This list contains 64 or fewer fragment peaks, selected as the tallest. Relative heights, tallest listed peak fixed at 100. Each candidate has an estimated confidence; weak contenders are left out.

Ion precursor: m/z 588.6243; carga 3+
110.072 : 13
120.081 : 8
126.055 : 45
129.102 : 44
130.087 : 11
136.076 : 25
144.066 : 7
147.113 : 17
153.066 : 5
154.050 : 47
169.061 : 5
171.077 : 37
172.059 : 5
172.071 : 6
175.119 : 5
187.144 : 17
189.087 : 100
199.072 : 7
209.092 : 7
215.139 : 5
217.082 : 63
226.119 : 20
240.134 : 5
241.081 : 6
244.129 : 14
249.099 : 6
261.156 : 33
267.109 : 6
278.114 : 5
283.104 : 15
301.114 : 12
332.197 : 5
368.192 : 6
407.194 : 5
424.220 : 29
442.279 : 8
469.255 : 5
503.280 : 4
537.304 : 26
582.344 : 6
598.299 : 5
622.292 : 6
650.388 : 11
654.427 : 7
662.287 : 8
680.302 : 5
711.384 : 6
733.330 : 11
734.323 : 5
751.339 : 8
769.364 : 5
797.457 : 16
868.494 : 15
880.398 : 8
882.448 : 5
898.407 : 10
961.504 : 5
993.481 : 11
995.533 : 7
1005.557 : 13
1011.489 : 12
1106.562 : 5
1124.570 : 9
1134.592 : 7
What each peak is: 147.113 y1, 261.156 y2, 424.220 y3, 537.304 y4, 650.388 y5, 797.457 y6, 868.494 y7, 1005.557 y8, 503.280 y8²⁺, 1134.592 y9, 217.082 b2, 129.102 y1-H2O, 130.087 y1-NH3, 244.129 y2-NH3, 407.194 y3-NH3, 199.072 b2-H2O, 189.087 a2, 172.071 int. GN, 249.099 int. EH-H2O, 267.109 int. EH, 278.114 int. YN, 283.104 int. EGN-H2O, 301.114 int. EGN, 332.197 int. AFI, 469.255 int. HAFI, 110.072 Imm-H, 120.081 Imm-F, 136.076 Imm-Y
Leading candidate: SEEGNIEHAFILYNK
Confidence: confident, 99%
Molecular formula: C79H118N20O26
Calculated mass: 1762.8526 Da
Precursor error: -0.9 ppm
Matched intensity: 58%
From protein: STAM-binding protein (STAMBP, O95630)
Location: 51-65
Observed mass: 1762.851 Da
Order not shown by the fragments: S1-E2, E3-I6

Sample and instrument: Organism of origin: Homo sapiens. Fragmented using HCD.